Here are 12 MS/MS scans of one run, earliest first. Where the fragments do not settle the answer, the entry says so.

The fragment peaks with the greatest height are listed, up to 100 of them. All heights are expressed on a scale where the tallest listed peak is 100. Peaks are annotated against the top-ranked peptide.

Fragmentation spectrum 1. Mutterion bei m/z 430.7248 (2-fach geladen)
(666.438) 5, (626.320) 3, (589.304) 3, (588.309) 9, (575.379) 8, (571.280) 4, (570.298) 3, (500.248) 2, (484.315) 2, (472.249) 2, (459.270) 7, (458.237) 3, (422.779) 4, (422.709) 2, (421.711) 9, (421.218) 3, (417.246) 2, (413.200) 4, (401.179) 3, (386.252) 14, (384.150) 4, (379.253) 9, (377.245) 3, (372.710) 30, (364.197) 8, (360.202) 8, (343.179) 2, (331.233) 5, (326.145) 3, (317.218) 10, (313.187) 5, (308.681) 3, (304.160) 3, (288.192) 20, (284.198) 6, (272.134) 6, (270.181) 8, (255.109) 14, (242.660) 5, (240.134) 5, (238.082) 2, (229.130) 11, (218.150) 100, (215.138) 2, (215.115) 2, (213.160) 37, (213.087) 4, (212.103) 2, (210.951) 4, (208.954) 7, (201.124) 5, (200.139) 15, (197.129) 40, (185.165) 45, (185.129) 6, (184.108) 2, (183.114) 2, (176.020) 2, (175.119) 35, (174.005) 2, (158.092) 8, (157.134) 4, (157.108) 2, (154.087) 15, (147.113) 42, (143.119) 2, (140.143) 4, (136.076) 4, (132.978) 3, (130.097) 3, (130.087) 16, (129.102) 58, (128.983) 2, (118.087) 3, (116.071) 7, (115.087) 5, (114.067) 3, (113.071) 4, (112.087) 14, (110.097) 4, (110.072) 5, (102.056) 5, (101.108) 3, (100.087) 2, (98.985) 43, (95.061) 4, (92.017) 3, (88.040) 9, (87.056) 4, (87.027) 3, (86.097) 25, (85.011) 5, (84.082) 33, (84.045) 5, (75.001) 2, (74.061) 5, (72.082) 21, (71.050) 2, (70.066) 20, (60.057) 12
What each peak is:
* 175.119 = y1 +R
* 360.202 = y3 +AN
* 459.270 = y4 +V
* 588.309 = y5 +E
* 372.710 = y6++ +R
* 272.134 = b2 +DR
* 401.179 = b3 +E
* 500.248 = b4 +V
* 571.280 = b5 +A
* 157.108 = y1-H2O
* 158.092 = y1-NH3
* 570.298 = y5-H2O
* 364.197 = y6-NH3++
* 255.109 = b2-NH3
* 384.150 = b3-NH3
* 88.040 = a1
* 472.249 = a4
* 421.218 = p-H2O++
* 421.711 = p-NH3++
* 72.082 = imm(V)
* 84.045 = imm(E-H2O)
* 87.056 = imm(N)
* 102.056 = imm(E)
* 112.087 = imm(R-NH3)
Match: DREVANR with an M+1 precursor 0.99
From protein: KsdD-like steroid dehydrogenase MSMEG_5835 (MSMEG_5835, A0R4H4)

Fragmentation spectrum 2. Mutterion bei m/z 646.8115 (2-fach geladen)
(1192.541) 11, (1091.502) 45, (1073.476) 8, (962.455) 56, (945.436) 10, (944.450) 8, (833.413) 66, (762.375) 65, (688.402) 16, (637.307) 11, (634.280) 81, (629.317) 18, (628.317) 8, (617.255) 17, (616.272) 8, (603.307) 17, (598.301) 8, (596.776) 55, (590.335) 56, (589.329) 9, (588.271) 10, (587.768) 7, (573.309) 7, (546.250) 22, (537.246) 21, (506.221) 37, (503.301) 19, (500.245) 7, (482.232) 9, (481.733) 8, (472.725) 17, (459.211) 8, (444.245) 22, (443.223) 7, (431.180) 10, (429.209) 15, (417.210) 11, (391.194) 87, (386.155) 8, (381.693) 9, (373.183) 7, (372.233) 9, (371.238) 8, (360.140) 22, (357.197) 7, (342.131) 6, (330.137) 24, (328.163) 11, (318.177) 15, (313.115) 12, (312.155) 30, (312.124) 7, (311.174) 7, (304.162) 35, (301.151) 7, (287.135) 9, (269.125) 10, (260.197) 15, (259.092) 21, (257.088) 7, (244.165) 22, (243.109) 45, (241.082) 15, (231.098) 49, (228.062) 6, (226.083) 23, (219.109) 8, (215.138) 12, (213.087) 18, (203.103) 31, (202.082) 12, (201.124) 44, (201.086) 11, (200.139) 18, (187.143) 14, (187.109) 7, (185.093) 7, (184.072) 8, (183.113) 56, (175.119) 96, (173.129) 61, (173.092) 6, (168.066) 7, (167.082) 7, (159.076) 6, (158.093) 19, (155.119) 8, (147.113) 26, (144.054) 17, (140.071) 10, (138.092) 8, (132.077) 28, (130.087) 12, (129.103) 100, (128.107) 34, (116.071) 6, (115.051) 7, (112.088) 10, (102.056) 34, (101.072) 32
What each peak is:
* 175.119 = y1 +R
* 304.162 = y2 +E
* 391.194 = y3 +S
* 506.221 = y4 +D
* 634.280 = y5 +Q
* 762.375 = y6 +K
* 381.693 = y6++
* 833.413 = y7 +A
* 417.210 = y7++
* 962.455 = y8 +E
* 481.733 = y8++
* 1091.502 = y9 +E
* 546.250 = y9++
* 1192.541 = y10 +T
* 596.776 = y10++
* 201.124 = b2 +VT
* 459.211 = b4 +EE
* 158.093 = y1-NH3
* 287.135 = y2-NH3
* 373.183 = y3-H2O
* 616.272 = y5-H2O
* 617.255 = y5-NH3
* 944.450 = y8-H2O
* 945.436 = y8-NH3
* 472.725 = y8-H2O++
* 537.246 = y9-H2O++
* 587.768 = y10-H2O++
* 183.113 = b2-H2O
* 312.155 = b3-H2O
* 173.129 = a2
* 637.307 = p-H2O++
* 173.092 = internal EA-CO
* 200.139 = internal AK
* 201.086 = internal EA
* 203.103 = internal TE-CO
* 213.087 = internal TE-H2O
* 231.098 = internal TE
* 241.082 = internal EE-H2O
* 259.092 = internal EE
* 342.131 = internal TEE-H2O
* 360.140 = internal TEE
* 431.180 = internal TEEA
* 443.223 = internal AKQD
* 101.072 = imm(Q)
* 102.056 = imm(E)
* 112.088 = imm(R-NH3)
* 482.232 = y8++ M+1
* 588.271 = y10-H2O++ M+1
Match: VTEEAKQDSER with an M+1 precursor 0.99
From protein: ATP synthase subunit b-delta (atpFH, A0R203)

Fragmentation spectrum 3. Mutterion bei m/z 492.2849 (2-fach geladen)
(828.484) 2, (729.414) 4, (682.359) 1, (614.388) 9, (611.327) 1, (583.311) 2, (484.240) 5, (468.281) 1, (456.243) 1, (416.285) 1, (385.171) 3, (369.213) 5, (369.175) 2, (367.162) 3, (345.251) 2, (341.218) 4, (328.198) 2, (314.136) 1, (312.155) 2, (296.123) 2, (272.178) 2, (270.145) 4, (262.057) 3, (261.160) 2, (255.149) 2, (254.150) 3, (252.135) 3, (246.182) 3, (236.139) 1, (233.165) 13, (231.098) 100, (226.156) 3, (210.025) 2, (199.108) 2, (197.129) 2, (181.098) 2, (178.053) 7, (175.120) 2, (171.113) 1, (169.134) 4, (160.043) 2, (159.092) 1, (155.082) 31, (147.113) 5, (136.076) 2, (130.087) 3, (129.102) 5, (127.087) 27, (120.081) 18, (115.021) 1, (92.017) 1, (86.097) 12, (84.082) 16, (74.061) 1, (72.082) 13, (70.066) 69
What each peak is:
* 147.113 = y1 +K
* 246.182 = y2 +V
* 345.251 = y3 +V
* 416.285 = y4 +A
* 614.388 = y6 +PT
* 729.414 = y7 +D
* 828.484 = y8 +V
* 155.082 = b2 +GP
* 254.150 = b3 +V
* 369.175 = b4 +D
* 129.102 = y1-H2O
* 130.087 = y1-NH3
* 236.139 = b3-H2O
* 127.087 = a2
* 226.156 = a3
* 169.134 = internal PV-CO
* 171.113 = internal AV
* 181.098 = internal PT-H2O
* 197.129 = internal PV
* 199.108 = internal PT
* 252.135 = internal PTA-H2O
* 270.145 = internal PTA
* 296.123 = internal DPT-H2O
* 312.155 = internal PVD
* 314.136 = internal DPT
* 369.213 = internal PTAV
* 385.171 = internal DPTA
* 468.281 = internal PTAVV
* 70.066 = imm(P)
* 72.082 = imm(V)
* 74.061 = imm(T)
* 84.082 = imm(K-NH3)
Match: GPVDPTAVVK with an M+1 precursor 0.99

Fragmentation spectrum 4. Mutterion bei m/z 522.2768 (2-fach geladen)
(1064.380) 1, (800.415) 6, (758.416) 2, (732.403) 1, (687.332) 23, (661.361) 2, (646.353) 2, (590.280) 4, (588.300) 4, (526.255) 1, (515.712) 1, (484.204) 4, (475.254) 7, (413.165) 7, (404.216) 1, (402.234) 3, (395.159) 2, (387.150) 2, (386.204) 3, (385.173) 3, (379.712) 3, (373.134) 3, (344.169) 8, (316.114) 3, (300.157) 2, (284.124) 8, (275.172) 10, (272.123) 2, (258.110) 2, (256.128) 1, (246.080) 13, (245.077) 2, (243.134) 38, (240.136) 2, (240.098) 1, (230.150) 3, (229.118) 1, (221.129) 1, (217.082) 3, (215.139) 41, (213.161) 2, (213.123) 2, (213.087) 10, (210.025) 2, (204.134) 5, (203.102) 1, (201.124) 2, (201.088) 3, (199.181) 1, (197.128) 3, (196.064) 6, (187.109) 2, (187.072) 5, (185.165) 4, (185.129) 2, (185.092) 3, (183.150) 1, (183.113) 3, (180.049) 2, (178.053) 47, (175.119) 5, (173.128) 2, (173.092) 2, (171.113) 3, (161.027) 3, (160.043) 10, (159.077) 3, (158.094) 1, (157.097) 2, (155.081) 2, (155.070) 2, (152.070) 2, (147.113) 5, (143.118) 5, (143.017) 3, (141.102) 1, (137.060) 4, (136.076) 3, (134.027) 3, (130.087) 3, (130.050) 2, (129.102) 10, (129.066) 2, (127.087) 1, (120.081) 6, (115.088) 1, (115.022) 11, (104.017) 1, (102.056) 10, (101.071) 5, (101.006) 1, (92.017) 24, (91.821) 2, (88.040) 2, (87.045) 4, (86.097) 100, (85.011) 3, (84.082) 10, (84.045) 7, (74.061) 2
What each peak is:
* 147.113 = y1 +K
* 204.134 = y2 +G
* 275.172 = y3 +A
* 404.216 = y4 +E
* 475.254 = y5 +A
* 590.280 = y6 +D
* 687.332 = y7 +P
* 344.169 = y7++
* 800.415 = y8 +L
* 243.134 = b2 +IE
* 129.102 = y1-H2O
* 130.087 = y1-NH3
* 187.109 = y2-NH3
* 386.204 = y4-H2O
* 215.139 = a2
* 101.071 = internal AG-CO
* 129.066 = internal AG
* 159.077 = internal DA-CO
* 173.092 = internal AE-CO
* 185.092 = internal PD-CO
* 187.072 = internal DA
* 201.088 = internal AE
* 213.087 = internal PD
* 240.098 = internal EAG-H2O
* 258.110 = internal EAG
* 272.123 = internal AEA
* 284.124 = internal PDA
* 316.114 = internal DAE
* 387.150 = internal DAEA
* 413.165 = internal PDAE
* 484.204 = internal PDAEA
* 84.045 = imm(E-H2O)
* 84.082 = imm(K-NH3)
* 86.097 = imm(L/I)
* 88.040 = imm(D)
* 102.056 = imm(E)
Match: IELPDAEAGK with an M+1 precursor 0.99
From protein: 3-dehydroquinate synthase (aroB, I7G891)

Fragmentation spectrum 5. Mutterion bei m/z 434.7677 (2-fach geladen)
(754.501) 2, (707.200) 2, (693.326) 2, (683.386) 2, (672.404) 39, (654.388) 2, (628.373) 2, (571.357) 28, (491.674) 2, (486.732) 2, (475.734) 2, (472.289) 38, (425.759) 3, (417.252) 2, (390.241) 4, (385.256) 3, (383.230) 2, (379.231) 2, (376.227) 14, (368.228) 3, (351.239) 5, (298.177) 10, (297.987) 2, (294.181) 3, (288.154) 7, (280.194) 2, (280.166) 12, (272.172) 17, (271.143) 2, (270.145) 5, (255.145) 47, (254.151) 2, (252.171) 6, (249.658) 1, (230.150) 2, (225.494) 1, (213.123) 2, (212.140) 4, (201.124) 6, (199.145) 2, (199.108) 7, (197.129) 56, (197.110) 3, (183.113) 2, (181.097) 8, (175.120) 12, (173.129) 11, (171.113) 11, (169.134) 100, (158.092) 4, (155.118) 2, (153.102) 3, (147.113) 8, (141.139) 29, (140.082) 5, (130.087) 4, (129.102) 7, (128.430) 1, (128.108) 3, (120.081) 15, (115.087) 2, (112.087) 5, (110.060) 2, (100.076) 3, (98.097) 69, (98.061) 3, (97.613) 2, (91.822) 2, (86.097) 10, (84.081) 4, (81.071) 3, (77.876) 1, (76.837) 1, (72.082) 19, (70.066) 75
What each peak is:
* 175.120 = y1 +R
* 272.172 = y2 +P
* 385.256 = y3 +L
* 197.129 = b2 +VP
* 254.151 = b3 +G
* 158.092 = y1-NH3
* 255.145 = y2-NH3
* 368.228 = y3-NH3
* 169.134 = a2
* 171.113 = internal GL
* 70.066 = imm(P)
* 72.082 = imm(V)
* 86.097 = imm(L/I)
* 112.087 = imm(R-NH3)
Match: VPGLDLPR with an M+2 precursor 0.85
From protein: Na(+)/H(+) antiporter NhaA (nhaA, I7F9N6)

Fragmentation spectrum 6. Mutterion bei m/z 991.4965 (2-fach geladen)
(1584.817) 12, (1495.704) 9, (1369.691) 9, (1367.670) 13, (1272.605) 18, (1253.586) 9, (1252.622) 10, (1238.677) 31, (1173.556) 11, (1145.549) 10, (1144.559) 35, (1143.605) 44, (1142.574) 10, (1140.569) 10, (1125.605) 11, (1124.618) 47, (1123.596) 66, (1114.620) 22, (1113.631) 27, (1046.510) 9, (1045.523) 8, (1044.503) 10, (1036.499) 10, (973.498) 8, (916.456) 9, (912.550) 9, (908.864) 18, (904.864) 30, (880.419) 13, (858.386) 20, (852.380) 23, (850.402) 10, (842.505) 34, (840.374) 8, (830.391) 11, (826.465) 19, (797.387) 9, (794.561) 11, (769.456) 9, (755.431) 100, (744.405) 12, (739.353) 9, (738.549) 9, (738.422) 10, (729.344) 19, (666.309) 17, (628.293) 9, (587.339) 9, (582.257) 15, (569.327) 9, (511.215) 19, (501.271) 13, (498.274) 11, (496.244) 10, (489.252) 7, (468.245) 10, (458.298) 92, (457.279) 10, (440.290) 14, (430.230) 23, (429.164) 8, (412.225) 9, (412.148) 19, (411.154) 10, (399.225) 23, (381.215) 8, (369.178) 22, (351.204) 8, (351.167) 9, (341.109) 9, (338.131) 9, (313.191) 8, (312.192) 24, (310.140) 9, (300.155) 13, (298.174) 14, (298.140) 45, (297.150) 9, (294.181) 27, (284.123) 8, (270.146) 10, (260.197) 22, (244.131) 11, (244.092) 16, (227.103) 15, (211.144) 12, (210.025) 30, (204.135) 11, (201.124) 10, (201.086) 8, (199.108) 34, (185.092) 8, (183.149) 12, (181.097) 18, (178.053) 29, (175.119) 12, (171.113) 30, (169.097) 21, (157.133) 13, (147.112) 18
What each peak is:
* 147.112 = y1 +K
* 260.197 = y2 +L
* 458.298 = y4 +PT
* 587.339 = y5 +E
* 755.431 = y7 +PA
* 826.465 = y8 +A
* 1123.596 = y11 +PEA
* 1367.670 = y13 +DE
* 199.108 = b2 +TP
* 312.192 = b3 +L
* 399.225 = b4 +S
* 729.344 = b7 +SQD
* 858.386 = b8 +E
* 440.290 = y4-H2O
* 569.327 = y5-H2O
* 739.353 = y14-H2O++
* 181.097 = b2-H2O
* 294.181 = b3-H2O
* 381.215 = b4-H2O
* 468.245 = b5-H2O
* 840.374 = b8-H2O
* 171.113 = a2
* 830.391 = a8
* 298.140 = internal PEA
* 298.174 = internal PLS
* 369.178 = internal PEAA
* 496.244 = internal PAEPT
* 628.293 = internal PLSSQD
Match: TPLSSQDEPEAAPAEPTLK with an M+1 precursor 0.99
From protein: Lipoprotein lprQ (MSMEI_0907, I7FXB2)

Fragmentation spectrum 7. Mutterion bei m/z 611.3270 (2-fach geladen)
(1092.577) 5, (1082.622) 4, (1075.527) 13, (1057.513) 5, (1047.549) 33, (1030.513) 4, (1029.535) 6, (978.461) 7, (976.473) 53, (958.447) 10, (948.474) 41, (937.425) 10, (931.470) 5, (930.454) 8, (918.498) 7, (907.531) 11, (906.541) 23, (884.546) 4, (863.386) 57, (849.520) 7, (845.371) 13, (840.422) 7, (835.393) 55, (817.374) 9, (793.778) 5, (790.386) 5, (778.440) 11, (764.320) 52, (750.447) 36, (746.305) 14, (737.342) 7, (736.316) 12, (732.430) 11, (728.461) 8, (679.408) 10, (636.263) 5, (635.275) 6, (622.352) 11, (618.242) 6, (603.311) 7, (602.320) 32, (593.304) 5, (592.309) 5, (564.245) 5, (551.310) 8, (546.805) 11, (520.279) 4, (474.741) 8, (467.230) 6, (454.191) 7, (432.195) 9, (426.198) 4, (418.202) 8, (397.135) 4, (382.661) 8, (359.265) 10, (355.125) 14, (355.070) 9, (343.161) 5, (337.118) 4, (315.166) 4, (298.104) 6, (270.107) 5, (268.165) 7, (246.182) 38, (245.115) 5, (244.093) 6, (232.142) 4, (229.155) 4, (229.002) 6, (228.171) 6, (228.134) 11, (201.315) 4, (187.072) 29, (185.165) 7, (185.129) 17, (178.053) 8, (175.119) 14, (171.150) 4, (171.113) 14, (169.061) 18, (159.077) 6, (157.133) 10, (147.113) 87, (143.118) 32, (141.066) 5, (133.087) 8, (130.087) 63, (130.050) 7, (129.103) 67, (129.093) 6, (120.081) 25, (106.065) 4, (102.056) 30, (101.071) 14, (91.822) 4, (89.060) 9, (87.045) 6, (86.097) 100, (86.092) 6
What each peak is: no assignments
Match: unassigned

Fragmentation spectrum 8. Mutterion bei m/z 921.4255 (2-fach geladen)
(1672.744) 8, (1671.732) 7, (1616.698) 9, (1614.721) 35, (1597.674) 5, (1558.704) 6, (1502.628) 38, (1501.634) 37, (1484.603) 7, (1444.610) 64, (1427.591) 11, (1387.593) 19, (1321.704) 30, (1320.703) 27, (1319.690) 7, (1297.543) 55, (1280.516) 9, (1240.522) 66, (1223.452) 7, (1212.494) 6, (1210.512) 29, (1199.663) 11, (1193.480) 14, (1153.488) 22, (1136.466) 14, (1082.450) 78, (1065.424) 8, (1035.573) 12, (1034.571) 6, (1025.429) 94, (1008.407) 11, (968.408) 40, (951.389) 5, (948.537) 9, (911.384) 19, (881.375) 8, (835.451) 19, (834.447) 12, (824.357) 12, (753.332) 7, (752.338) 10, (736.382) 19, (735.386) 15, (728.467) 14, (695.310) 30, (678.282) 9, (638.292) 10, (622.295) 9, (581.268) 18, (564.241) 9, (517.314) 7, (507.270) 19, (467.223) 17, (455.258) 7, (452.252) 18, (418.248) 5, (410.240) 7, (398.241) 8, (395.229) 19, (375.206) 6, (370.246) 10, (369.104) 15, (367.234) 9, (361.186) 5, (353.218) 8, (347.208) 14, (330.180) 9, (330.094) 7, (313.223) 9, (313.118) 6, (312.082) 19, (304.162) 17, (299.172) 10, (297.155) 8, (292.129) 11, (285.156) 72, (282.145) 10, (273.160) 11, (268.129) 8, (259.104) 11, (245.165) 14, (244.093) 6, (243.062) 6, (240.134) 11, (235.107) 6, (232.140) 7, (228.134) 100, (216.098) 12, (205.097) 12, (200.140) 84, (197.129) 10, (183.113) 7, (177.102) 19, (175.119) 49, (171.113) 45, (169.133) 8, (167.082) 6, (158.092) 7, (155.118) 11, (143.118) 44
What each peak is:
* 175.119 = y1 +R
* 304.162 = y2 +E
* 467.223 = y3 +Y
* 581.268 = y4 +N
* 695.310 = y5 +N
* 824.357 = y6 +E
* 911.384 = y7 +S
* 968.408 = y8 +G
* 1025.429 = y9 +G
* 1153.488 = y10 +Q
* 1240.522 = y11 +S
* 1387.593 = y12 +F
* 1444.610 = y13 +G
* 1614.721 = y15 +GL
* 228.134 = b2 +(cam)-AV
* 285.156 = b3 +G
* 398.241 = b4 +L
* 455.258 = b5 +G
* 158.092 = y1-NH3
* 564.241 = y4-NH3
* 678.282 = y5-NH3
* 951.389 = y8-NH3
* 1008.407 = y9-NH3
* 1136.466 = y10-NH3
* 1427.591 = y13-NH3
* 200.140 = a2
* 370.246 = a4
* 143.118 = internal GL-CO
* 171.113 = internal GL
* 177.102 = internal GF-CO
* 205.097 = internal GF
* 216.098 = internal SQ
* 235.107 = internal FS
* 244.093 = internal EN
* 292.129 = internal GFS
* 375.206 = internal GLGF
Match: (cam)-AVGLGFSQGGSENNYER 0.45

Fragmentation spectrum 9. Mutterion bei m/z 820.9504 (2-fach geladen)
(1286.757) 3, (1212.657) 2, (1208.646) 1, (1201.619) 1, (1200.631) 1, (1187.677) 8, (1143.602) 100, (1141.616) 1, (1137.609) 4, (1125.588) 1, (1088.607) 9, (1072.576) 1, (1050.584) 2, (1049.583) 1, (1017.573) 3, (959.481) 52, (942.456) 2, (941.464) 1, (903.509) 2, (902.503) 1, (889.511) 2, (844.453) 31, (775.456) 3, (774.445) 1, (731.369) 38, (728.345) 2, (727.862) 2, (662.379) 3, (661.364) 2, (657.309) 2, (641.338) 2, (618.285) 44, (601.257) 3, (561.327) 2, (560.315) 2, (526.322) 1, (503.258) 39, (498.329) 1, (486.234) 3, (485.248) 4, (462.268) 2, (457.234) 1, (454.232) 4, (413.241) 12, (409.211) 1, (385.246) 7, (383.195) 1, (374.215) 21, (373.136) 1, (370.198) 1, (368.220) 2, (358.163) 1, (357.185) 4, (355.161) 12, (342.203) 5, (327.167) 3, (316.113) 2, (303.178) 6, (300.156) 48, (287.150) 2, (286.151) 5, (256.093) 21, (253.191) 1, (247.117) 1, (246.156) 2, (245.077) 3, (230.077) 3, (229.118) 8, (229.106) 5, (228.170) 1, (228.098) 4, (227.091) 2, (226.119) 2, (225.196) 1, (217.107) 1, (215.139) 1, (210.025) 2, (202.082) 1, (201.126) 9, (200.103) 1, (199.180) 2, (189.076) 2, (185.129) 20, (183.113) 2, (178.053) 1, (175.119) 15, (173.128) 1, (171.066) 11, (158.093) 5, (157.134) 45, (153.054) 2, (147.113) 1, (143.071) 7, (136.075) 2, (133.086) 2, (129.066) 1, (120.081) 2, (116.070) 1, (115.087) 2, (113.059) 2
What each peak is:
* 175.119 = y1 +R
* 462.268 = y4 +SSL
* 662.379 = y6 +TV
* 889.511 = y8 +NL
* 1017.573 = y9 +Q
* 1088.607 = y10 +A
* 1187.677 = y11 +V
* 256.093 = b2 +(+26)-DN
* 355.161 = b3 +V
* 454.232 = b4 +V
* 158.093 = y1-NH3
* 228.098 = a2
* 327.167 = a3
Match: (+26)-DNVVVAQNLTVSSLR 0.35

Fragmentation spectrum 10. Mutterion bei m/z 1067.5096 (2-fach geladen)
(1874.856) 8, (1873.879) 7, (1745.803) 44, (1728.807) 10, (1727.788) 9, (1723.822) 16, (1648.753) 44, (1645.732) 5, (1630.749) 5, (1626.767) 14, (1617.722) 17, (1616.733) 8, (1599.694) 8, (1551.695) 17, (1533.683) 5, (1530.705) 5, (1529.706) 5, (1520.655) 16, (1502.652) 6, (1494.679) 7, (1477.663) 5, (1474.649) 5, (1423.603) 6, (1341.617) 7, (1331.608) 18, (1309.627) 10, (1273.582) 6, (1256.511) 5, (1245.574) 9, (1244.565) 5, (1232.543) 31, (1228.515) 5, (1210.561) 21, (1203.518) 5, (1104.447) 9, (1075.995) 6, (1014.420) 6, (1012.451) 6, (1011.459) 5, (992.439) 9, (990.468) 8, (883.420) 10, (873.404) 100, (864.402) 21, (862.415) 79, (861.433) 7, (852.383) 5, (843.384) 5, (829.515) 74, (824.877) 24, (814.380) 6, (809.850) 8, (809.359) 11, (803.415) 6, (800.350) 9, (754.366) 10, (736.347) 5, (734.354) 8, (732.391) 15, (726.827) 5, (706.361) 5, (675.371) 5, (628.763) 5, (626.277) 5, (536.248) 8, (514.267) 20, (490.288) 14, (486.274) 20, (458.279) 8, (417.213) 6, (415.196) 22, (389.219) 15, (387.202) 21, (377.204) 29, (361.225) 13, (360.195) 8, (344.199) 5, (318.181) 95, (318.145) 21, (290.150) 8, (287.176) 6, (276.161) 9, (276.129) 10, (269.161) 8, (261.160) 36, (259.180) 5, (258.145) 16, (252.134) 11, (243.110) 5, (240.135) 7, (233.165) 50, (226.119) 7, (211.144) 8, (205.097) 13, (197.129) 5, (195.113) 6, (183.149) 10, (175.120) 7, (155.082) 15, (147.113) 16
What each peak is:
* 147.113 = y1 +K
* 377.204 = y3 +TE
* 490.288 = y4 +L
* 675.371 = y6 +GQ
* 732.391 = y7 +G
* 861.433 = y8 +E
* 1012.451 = y9 +E(na)
* 1232.543 = y11 +GY
* 1331.608 = y12 +V
* 1494.679 = y13 +Y
* 1551.695 = y14 +G
* 1648.753 = y15 +P
* 824.877 = y15++
* 1745.803 = y16 +P
* 873.404 = y16++
* 261.160 = b2 +LF
* 318.181 = b3 +G
* 389.219 = b4 +A
* 486.274 = b5 +P
* 803.415 = b8 +PGY
* 1273.582 = b12
* 258.145 = y2-H2O
* 1533.683 = y14-H2O
* 1630.749 = y15-H2O
* 1727.788 = y16-H2O
* 864.402 = y16-H2O++
* 233.165 = a2
* 361.225 = a4
* 458.279 = a5
* 155.082 = internal PG
* 195.113 = internal PP
* 205.097 = internal FG
* 226.119 = internal GAP
* 243.110 = internal GGQ
* 252.134 = internal PPG
* 318.145 = internal PGY
* 415.196 = internal PPGY
* 417.213 = internal PGYV
* 514.267 = internal PPGYV
Match: LFGAPPGYVGYEEGGQLTEK with a sodium ion in place of a proton (+21.982 Da) (unlocalised) 0.90
From protein: ATP-dependent Clp protease ATP-binding subunit ClpC1 (clpC1, A0R574)

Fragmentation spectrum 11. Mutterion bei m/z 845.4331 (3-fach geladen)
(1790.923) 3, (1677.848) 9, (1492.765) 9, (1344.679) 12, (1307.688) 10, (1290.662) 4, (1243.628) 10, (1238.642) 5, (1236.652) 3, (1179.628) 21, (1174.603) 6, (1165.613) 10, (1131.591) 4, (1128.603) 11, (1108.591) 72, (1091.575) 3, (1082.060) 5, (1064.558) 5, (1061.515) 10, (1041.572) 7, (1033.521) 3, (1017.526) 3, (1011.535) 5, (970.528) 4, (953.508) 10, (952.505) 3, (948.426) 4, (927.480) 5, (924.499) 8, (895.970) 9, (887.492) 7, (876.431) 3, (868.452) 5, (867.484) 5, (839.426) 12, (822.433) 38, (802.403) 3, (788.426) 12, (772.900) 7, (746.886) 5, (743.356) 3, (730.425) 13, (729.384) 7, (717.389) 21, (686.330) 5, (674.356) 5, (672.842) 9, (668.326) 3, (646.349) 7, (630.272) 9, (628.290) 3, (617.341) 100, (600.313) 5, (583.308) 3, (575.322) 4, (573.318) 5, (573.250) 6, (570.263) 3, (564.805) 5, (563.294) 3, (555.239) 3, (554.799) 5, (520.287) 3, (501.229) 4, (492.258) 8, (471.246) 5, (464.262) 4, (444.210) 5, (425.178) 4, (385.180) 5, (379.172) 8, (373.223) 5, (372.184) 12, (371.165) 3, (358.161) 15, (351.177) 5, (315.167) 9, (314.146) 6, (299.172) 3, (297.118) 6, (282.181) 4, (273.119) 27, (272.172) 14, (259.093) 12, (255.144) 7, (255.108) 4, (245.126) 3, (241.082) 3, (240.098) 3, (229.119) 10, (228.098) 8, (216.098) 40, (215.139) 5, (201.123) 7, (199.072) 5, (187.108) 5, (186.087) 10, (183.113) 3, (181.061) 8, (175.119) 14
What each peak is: no assignments
Match: no confident match

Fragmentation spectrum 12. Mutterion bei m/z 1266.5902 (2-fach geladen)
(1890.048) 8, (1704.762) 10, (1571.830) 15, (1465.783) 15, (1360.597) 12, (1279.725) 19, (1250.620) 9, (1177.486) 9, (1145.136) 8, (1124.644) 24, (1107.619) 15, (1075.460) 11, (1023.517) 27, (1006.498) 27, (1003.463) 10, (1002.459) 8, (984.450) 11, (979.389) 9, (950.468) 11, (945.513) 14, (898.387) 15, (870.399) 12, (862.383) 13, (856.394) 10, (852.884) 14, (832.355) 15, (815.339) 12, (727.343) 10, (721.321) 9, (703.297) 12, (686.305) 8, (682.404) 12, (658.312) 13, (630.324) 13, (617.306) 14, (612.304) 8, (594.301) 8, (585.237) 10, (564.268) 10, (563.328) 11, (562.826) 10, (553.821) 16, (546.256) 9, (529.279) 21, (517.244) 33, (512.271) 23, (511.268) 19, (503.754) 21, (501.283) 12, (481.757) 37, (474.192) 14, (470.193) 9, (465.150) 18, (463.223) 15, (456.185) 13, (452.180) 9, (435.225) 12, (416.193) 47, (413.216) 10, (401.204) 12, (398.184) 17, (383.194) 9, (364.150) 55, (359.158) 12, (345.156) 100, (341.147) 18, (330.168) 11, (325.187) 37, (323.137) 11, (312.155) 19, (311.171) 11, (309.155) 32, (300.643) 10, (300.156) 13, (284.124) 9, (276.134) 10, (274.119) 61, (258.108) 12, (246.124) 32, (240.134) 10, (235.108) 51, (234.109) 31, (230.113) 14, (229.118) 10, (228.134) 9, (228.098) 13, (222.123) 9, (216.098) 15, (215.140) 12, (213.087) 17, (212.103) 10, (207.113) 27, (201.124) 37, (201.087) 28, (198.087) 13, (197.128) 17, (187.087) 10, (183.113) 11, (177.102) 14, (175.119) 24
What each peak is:
* 234.109 = y3 +TGG
* 274.119 = b2 +SW
* 345.156 = b3 +A
* 416.193 = b4 +A
* 529.279 = b5 +L
* 630.324 = b6 +T
* 1002.459 = b9 +DEQ
* 1360.597 = b12 +TQE
* 216.098 = y3-H2O
* 398.184 = b4-H2O
* 511.268 = b5-H2O
* 727.343 = b7-H2O
* 984.450 = b9-H2O
* 1704.762 = b15-H2O
* 246.124 = a2
* 501.283 = a5
* 300.156 = internal AEV
* 312.155 = internal LTD-H2O
* 330.168 = internal LTD
* 341.147 = internal EQT-H2O
* 359.158 = internal EQT
* 364.150 = internal YAE
* 401.204 = internal ALTD
* 463.223 = internal YAEV
* 512.271 = b5-H2O M+1
* 1003.463 = b9 M+1
Match: SWAALTDEQTQEFNTIYAEVTGG with an M+1 precursor 0.90
From protein: ABC transporter solute-binding protein (MSMEI_3196, I7GAV7)

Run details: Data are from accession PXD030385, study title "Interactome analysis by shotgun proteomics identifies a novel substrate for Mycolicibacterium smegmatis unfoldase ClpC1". The sample comes from Mycolicibacterium smegmatis MC2 155. Interactome of the ClpC1 unfoldase in Mycolicibacterium smegmatis was profiled by co-immunoprecipitation of FLAG-tagged ClpC1 constructs and LC-MS/MS. Constructs were wild type, a Walker B trap mutant, the N-terminal domain only and the core without the N-terminal domain, with an empty-vector control, in biological triplicates. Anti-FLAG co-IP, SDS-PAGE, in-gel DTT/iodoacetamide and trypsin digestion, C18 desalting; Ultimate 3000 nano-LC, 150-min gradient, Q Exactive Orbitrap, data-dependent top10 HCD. Recorded for this sample: strain: MC2155; treatment: anti-FLAG co-immunoprecipitation. Digestion of the proteins employed trypsin. Measurements were performed with Q Exactive as the instrument.